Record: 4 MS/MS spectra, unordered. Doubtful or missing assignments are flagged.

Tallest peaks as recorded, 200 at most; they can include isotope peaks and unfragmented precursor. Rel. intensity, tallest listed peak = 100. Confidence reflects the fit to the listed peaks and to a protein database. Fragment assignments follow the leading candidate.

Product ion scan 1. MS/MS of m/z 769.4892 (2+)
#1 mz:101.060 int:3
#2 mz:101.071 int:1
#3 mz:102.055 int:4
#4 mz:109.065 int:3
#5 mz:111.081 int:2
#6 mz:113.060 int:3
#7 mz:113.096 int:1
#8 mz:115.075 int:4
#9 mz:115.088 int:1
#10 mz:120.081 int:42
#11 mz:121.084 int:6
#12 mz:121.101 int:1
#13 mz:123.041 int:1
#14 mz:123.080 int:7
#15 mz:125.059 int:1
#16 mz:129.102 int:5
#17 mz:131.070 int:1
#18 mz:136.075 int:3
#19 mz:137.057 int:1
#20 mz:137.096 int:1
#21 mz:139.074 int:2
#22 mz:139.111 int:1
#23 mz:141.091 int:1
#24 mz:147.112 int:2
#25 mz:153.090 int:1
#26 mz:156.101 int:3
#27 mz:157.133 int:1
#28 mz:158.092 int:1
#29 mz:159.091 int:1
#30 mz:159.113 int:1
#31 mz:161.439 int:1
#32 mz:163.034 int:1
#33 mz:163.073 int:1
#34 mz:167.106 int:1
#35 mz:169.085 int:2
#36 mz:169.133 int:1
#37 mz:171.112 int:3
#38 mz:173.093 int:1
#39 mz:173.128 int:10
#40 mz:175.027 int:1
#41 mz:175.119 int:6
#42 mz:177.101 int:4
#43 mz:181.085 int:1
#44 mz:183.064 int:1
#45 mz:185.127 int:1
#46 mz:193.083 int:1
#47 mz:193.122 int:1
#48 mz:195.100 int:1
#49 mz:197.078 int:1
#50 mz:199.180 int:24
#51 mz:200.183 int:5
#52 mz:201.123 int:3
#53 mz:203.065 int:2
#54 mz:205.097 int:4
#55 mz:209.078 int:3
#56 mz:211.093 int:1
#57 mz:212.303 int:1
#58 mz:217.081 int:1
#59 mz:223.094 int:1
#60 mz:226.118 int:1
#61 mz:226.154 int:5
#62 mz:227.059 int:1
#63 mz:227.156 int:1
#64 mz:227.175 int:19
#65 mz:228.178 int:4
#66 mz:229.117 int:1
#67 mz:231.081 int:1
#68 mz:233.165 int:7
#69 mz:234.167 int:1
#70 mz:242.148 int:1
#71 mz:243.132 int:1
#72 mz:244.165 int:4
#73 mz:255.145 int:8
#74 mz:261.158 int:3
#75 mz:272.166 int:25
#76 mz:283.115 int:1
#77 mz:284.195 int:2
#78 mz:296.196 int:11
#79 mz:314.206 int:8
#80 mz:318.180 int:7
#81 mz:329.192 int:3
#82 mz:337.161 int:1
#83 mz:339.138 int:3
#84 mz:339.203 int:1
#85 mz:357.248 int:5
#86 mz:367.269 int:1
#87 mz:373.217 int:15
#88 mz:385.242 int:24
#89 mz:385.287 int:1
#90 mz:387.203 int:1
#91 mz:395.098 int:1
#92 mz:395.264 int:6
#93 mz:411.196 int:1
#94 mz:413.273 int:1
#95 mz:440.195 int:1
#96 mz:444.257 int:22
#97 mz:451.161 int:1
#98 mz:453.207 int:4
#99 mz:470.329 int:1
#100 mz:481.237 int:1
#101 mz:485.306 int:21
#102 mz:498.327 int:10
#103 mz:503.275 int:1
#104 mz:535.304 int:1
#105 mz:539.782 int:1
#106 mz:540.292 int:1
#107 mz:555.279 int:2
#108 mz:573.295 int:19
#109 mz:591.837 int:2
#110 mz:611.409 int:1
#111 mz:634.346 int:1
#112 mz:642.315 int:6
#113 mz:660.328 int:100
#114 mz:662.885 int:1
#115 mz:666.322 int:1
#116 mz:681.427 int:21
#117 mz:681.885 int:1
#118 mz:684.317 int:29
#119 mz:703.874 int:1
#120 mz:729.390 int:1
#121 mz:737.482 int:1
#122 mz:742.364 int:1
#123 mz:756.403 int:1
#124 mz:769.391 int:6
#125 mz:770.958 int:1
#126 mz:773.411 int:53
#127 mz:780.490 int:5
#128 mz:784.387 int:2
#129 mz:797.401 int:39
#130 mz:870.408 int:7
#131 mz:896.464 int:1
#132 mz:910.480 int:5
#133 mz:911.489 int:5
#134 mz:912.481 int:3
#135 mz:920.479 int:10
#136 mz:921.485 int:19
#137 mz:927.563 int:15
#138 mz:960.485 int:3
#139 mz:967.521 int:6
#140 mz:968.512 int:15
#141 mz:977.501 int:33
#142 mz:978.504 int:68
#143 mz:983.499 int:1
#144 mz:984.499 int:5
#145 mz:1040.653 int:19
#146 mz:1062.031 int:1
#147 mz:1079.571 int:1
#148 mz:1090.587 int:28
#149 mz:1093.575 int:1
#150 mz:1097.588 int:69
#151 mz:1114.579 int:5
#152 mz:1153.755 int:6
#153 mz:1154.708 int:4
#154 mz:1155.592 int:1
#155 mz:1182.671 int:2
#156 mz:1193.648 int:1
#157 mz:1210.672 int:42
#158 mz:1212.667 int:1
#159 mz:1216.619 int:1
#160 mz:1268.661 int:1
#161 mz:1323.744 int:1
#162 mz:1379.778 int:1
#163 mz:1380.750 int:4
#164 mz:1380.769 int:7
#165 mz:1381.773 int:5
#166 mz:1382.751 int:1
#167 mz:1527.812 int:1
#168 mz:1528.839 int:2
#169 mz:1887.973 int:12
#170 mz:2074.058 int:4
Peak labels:
120.081  immonium F
385.242  b3
681.427  y6
485.306  y4
1040.653  y9
927.563  y8
173.128  a1
498.327  b4
121.084  immonium F isotope
357.248  a3
129.102  y1-H2O
780.490  y7
244.165  a2
147.112  y1
470.329  a4
611.409  b5
101.071  immonium Q
Best hit: K[Lactyl]AIIIFVPVPQLK 70%

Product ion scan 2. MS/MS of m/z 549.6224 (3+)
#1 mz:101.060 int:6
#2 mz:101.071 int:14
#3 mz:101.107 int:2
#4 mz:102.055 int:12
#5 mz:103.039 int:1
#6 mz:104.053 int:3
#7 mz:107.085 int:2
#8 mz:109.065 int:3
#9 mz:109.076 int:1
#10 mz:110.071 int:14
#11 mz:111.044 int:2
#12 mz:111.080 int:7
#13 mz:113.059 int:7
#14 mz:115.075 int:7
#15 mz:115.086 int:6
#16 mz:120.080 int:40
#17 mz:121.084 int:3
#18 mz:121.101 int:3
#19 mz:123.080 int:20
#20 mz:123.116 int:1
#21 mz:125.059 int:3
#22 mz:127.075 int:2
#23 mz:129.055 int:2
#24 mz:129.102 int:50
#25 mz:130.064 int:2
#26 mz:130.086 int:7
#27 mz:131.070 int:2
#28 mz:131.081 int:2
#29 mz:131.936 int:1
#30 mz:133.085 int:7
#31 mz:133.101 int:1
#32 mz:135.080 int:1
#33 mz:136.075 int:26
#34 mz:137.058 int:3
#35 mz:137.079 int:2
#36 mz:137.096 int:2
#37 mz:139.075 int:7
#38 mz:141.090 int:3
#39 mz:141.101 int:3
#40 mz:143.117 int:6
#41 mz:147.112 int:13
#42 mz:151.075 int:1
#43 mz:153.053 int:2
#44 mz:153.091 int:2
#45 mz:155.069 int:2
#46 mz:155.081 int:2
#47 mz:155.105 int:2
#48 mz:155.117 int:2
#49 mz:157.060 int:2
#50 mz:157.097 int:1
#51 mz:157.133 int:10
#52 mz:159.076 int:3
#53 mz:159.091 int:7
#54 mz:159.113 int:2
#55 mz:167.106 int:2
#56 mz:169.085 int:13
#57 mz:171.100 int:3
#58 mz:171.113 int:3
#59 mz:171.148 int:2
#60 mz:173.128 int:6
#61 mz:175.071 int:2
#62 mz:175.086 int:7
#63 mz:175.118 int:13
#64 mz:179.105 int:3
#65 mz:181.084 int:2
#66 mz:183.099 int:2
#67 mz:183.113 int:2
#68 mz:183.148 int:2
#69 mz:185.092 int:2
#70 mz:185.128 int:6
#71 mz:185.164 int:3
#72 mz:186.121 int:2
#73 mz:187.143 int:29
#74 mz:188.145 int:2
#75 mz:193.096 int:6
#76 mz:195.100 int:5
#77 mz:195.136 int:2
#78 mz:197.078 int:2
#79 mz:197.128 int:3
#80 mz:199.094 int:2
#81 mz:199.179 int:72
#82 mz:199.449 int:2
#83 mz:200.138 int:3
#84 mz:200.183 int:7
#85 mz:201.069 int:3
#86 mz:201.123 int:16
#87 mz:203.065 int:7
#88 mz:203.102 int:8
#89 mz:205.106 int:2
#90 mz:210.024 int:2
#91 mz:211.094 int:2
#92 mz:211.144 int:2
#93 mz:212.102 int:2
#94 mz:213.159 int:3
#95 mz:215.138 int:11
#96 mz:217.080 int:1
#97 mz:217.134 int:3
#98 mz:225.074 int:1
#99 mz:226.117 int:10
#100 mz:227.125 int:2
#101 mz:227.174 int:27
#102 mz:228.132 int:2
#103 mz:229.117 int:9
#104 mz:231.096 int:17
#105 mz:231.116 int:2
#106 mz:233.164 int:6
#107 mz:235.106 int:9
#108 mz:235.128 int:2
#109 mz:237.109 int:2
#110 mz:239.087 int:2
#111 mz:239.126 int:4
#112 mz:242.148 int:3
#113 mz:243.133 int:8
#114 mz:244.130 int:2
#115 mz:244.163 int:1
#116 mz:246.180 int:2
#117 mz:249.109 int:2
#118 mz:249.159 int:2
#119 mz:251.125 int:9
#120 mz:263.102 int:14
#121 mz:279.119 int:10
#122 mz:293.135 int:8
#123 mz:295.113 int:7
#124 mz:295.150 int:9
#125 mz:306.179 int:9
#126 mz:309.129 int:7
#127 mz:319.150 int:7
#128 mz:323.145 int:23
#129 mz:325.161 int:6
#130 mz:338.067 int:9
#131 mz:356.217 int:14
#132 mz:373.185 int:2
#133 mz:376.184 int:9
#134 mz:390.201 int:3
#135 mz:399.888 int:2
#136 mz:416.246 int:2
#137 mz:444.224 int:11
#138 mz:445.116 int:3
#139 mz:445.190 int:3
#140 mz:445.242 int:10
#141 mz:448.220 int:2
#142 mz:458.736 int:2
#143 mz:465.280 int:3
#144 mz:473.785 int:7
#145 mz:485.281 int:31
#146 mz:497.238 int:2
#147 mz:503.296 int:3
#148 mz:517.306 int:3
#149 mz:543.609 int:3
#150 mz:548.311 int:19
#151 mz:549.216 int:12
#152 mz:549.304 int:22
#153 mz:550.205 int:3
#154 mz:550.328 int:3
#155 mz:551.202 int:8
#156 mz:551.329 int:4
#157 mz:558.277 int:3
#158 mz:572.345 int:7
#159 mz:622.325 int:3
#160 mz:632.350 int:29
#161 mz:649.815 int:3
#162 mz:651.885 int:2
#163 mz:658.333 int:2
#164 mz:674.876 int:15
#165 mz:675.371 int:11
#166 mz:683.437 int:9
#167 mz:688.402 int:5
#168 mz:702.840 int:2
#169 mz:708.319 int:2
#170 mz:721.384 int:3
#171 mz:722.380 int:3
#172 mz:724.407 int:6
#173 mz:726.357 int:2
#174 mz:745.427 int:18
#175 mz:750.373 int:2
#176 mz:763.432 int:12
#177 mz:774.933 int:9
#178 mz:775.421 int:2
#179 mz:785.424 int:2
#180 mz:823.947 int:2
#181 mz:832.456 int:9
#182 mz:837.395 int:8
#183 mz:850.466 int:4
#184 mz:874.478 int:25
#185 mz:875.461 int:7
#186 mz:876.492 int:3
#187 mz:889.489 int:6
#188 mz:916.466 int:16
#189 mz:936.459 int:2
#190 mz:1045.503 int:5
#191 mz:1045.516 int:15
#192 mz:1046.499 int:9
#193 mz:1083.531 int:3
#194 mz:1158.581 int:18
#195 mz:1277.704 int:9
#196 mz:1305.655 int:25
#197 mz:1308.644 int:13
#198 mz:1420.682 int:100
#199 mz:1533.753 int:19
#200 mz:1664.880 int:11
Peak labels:
1420.682  y11
199.179  a2
120.080  immonium F
485.281  y4-H2O
227.174  b2
1305.655  y10
1533.753  y12
1158.581  y9
916.466  y7
175.118  y1
102.055  immonium E
376.184  int. IDF
200.183  a2 isotope
1045.503  y8
503.296  y4
121.084  immonium F isotope
390.201  int. FLE
458.736  y7²⁺
Best hit: LIDFLEC[Carbamidomethyl]GK[Crotonyl]TNLR 85%

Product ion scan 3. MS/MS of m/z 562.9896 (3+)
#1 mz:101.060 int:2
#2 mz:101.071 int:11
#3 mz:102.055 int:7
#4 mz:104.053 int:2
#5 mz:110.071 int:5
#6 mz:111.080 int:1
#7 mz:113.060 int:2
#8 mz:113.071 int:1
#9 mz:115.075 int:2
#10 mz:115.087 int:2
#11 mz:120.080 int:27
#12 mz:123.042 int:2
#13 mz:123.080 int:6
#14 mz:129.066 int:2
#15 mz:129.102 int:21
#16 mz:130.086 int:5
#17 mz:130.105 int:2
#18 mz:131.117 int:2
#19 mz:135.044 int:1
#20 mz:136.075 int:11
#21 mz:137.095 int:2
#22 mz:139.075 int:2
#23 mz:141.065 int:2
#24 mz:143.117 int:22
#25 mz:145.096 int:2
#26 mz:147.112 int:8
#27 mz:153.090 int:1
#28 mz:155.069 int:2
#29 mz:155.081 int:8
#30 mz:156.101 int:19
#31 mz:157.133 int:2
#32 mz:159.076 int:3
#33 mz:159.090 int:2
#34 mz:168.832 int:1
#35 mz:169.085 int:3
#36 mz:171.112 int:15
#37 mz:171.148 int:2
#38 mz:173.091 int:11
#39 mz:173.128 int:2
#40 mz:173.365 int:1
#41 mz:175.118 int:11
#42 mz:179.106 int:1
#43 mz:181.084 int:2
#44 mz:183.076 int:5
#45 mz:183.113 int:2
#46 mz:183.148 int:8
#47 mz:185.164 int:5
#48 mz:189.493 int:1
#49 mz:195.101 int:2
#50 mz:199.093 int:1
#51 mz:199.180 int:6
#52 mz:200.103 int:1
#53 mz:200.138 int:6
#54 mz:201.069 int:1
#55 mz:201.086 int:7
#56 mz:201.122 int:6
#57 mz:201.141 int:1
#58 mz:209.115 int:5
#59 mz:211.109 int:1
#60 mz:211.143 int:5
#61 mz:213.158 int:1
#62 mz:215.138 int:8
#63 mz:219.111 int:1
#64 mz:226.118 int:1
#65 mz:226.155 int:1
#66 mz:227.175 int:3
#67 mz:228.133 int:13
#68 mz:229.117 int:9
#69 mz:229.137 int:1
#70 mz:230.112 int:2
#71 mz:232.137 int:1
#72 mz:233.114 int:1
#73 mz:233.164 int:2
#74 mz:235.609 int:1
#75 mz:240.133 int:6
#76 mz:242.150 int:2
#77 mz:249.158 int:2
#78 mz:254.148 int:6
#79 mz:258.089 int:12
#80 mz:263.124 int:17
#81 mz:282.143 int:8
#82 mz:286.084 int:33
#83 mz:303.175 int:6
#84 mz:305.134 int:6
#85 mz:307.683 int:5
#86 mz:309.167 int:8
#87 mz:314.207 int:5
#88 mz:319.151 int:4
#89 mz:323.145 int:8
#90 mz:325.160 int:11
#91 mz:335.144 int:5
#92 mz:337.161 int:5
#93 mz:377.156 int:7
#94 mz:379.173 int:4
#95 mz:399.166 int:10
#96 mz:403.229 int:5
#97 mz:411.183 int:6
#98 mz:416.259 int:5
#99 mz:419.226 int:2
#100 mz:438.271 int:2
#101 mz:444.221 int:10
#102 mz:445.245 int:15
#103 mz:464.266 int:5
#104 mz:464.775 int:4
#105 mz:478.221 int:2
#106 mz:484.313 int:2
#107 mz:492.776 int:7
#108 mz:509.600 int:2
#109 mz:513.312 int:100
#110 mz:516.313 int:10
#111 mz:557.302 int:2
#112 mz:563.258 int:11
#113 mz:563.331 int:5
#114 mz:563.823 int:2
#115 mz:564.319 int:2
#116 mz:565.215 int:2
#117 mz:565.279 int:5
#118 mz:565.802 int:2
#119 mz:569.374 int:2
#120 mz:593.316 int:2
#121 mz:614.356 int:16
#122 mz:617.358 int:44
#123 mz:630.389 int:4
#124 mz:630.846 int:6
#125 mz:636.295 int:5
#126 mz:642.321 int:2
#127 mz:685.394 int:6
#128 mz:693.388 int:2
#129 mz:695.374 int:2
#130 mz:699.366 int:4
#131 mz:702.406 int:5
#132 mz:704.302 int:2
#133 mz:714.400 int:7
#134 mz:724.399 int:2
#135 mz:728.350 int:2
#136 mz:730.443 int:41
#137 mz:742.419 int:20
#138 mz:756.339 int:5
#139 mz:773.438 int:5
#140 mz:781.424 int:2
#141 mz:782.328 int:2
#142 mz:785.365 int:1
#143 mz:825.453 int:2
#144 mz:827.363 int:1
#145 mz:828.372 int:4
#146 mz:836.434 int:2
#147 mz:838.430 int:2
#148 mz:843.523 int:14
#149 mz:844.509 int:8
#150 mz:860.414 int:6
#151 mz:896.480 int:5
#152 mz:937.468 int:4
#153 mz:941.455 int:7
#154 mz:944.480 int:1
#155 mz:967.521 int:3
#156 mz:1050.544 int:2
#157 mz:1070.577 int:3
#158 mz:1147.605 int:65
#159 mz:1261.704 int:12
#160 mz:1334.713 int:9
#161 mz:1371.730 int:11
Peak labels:
513.312  y5
120.080  immonium F
143.117  a2
742.419  y8
614.356  y6
171.112  b2
175.118  y1
492.776  b10-H2O²⁺
303.175  y3
685.394  y7
464.266  b9-H2O²⁺
896.480  y10-H2O
702.406  b6
307.683  y6²⁺
416.259  y4
967.521  y11-H2O
230.112  int. ATG
724.399  y8-H2O
693.388  y14-H2O²⁺
825.453  y9-H2O
419.226  int. K[Lactyl]FA
593.316  y13-H2O²⁺
557.302  p-NH3³⁺
484.313  b4
242.150  int. IAG
232.137  y2
Best hit: AVLK[Lactyl]FAAATGATPIAGR 75%

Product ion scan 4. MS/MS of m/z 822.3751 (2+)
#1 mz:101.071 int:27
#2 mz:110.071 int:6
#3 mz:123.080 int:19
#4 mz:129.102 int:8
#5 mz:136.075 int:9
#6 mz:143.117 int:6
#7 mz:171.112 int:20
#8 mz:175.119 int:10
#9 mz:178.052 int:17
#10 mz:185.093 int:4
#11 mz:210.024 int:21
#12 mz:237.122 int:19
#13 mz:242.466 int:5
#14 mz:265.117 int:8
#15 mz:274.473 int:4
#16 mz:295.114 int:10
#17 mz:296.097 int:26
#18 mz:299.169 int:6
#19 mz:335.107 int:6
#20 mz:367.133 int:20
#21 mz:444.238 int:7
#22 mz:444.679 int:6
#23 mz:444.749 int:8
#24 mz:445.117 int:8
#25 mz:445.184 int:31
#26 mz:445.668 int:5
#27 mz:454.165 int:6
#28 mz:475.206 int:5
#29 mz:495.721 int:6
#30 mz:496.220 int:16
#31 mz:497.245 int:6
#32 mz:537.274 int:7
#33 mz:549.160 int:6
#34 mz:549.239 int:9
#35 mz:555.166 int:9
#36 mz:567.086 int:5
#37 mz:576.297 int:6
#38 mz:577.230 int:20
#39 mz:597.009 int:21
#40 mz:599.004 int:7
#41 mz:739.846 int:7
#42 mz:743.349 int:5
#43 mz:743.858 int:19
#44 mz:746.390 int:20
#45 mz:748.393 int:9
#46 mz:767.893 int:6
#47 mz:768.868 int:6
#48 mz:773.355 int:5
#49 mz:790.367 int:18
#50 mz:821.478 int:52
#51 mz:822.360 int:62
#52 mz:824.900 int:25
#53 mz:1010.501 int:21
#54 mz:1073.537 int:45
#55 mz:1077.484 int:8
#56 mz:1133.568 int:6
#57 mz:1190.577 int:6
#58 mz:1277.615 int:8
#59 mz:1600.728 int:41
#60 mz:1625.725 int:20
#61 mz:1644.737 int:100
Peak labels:
101.071  immonium Q
296.097  b2
367.133  b3
790.367  p-CH4SO²⁺
175.119  y1
549.239  b5-H2O
1277.615  y11
1077.484  y9
1190.577  y10
110.071  immonium H
454.165  b4
743.349  y13²⁺
Best hit: [Carbamyl]-DHASIQM[Oxidation]NVAEVDR 35%

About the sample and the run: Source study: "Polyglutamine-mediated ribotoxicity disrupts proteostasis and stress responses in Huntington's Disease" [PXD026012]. Species in the dataset: Homo sapiens and Mus musculus. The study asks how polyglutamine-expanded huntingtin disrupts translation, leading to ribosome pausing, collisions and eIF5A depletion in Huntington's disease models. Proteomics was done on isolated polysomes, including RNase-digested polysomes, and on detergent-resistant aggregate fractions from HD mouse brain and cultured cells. Polysome or detergent-resistant aggregate proteins precipitated with methanol-chloroform, reduced, alkylated and trypsin digested in urea. Peptides were separated by nanoLC on a C18 EASY-Spray column and analysed by data-dependent MS/MS on a Q Exactive Plus or Orbitrap Elite. Enzyme: trypsin. Fragments with a clear isotope pattern were recalculated as singly charged ions.